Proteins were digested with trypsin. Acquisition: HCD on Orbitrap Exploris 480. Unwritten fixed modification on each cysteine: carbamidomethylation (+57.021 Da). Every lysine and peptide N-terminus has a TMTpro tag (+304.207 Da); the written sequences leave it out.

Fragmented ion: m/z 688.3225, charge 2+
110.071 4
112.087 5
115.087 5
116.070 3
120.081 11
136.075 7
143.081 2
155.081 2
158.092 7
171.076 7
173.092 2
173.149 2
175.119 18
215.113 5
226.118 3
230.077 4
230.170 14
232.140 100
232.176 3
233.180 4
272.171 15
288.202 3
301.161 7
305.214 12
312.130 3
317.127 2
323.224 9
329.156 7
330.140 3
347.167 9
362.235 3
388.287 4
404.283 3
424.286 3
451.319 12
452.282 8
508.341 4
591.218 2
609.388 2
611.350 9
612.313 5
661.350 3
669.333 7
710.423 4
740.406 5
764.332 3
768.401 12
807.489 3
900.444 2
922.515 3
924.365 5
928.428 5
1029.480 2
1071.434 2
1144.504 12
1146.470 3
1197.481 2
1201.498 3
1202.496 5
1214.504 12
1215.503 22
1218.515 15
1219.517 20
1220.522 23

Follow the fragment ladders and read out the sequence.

For the precursor at m/z 688.3225 in charge state 2+, the neutral mass is 1374.630 Da.

y ladder (C-terminus first), start = water + proton (19.018):
y1 175.119: +156.101 = R
y2 232.140: +57.021 = G
y3 347.167: +115.027 = D
y? 764.332: +417.165 = an unread stretch
y? 924.365: +160.033 = C(+57.02)
Subtract the last y ion from the whole peptide (MH+): 451.27 = F with the terminal +304.21

b ladder as read from the N-terminus, with a proton (1.007) as the base:
b1 452.282: +451.275 = F with the terminal +304.21
b2 612.313: +160.031 = C(+57.02)
b3 669.333: +57.020 = G
b4 768.401: +99.068 = V
b5 928.428: +160.027 = C(+57.02)
b6 1029.480: +101.052 = T
b7 1144.504: +115.024 = D
Last b ion to whole peptide (MH+, less water): 213.12 = possibly G + R, or N + V (order not shown)

With a calculated mass of 1374.634 Da, FCGVCTDGR is the matched peptide.

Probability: 0.99
Fragment annotation: 112.087 [imm R-NH3], 120.081 [imm F], 158.092 [y1-NH3], 175.119 [y1], 215.113 [y2-NH3], 232.140 [y2], 305.214 [whole tag], 317.127 [int. CGV], 329.156 [y3-H2O], 330.140 [y3-NH3], 347.167 [y3], 424.286 [a1], 452.282 [b1], 591.218 [y5-NH3], 612.313 [b2], 669.333 [b3], 740.406 [a4], 764.332 [y7], 768.401 [b4], 900.444 [a5], 924.365 [y8], 928.428 [b5], 1029.480 [b6], 1144.504 [b7]